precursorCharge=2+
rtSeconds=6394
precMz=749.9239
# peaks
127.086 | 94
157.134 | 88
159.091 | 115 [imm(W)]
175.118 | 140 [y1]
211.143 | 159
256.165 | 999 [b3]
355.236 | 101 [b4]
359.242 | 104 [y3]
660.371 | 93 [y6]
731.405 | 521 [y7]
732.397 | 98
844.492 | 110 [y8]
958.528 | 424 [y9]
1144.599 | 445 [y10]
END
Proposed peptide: AALVWNIATAELAR, very strong, 99%
PTMs: none | Elemental formula: C68H111N19O19 | Precursor error: +1.9 ppm | Intensity explained: 87%

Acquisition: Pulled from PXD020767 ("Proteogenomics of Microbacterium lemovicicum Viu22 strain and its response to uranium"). The sample originates from Microbacterium sp. LEw-1055. Experimental condition: strain: Viu22. Proteolytic enzyme: trypsin. Data acquired on Q Exactive HF.